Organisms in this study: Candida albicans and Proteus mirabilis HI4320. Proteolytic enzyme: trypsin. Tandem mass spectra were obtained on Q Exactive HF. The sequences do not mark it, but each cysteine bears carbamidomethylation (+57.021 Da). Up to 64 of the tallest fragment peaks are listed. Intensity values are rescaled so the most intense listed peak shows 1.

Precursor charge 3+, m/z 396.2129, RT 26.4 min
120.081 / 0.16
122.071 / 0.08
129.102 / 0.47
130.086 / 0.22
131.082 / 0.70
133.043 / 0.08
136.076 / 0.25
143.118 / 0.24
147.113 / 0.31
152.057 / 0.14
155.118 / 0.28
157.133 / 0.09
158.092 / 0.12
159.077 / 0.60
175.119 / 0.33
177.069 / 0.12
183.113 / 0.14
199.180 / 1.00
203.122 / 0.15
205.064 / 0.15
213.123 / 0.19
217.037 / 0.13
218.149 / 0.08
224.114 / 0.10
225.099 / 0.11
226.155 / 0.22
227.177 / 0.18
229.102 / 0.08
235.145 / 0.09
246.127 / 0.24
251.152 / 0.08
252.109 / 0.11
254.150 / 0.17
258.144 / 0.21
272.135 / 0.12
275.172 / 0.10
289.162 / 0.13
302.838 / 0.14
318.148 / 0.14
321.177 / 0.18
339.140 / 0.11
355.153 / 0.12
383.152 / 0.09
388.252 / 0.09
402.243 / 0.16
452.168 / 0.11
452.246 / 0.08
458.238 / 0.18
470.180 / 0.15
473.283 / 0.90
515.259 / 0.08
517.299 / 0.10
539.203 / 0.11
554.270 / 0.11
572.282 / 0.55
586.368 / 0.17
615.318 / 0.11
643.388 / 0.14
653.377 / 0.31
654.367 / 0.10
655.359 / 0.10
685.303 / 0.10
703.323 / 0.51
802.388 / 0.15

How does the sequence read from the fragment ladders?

Precursor m/z = 396.2129, charge = 3+, neutral mass = 1185.617 Da.

y series, C-terminal residue first, counted from water plus a proton (19.018):
y1 147.113: +128.095 = K
y3 321.177: +174.064 = perhaps S + S
y4 458.238: +137.061 = H
y5 515.259: +57.021 = G
y6 572.282: +57.023 = G
y7 703.323: +131.041 = M
y8 802.388: +99.065 = V
How far from the last y ion to MH+? 384.24 = a gap, left open

From these steps alone: [384.24]VMGGH[174.064]K.

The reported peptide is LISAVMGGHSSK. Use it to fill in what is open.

384.24: LISA, 384.237 by calculation
174.064: SS, 174.064 by calculation
Calculated mass 1185.618 Da; observed 1185.617 Da.

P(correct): 0.99
Identified fragments:
m/z 199.180: a2
m/z 572.282: y6
m/z 703.323: y7
m/z 129.102: y1-18
m/z 147.113: y1
m/z 130.086: y1-17
m/z 258.144: internal-SAV
m/z 227.177: b2
m/z 321.177: y3
m/z 458.238: y4
m/z 802.388: y8
m/z 252.109: internal-GGH
m/z 339.140: internal-GGHS
m/z 554.270: y6-18
m/z 685.303: y7-18
m/z 654.367: b7-18
m/z 383.152: internal-MGGH
m/z 515.259: y5
Likely interfering peptide: M(+15.99)GIALNR (2+, m/z 395.72): y1 175.119, b2 205.064, y2 289.162, b3 318.148, y4 473.283, y5 586.368, y6 643.388